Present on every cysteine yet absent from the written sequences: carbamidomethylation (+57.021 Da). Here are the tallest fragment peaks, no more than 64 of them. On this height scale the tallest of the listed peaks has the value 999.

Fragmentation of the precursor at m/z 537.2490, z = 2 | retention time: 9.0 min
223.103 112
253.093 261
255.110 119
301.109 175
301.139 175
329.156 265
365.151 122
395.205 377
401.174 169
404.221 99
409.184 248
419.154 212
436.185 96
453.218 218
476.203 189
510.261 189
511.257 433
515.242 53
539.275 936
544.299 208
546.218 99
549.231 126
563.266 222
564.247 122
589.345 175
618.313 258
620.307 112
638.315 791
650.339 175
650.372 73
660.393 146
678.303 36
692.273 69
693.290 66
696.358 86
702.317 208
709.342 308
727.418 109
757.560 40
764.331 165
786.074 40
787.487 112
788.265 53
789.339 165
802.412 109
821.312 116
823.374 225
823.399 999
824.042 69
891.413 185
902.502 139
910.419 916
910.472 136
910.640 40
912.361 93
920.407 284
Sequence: YSNAQYEAK
Conf.: 0.99
Modified residues: none; Monoisotopic mass: 1072.4825 Da; Precursor error: +0.8 ppm; Intensity explained: 33%; Cleavages seen: 5 of 8; Residues the ladder does not order: Y6-K9
Fragment matches:
823.40 y7
910.42 y8
638.32 y5
709.34 y6
419.15 b4-NH3
510.26 y4
365.15 b3
564.25 b5
620.31 y5-H2O
436.19 b4

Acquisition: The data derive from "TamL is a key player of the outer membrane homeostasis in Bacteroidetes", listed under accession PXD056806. Organism of origin: Flavobacterium johnsoniae. The digest was prepared with trypsin. Mass spectrometer: timsTOF Pro.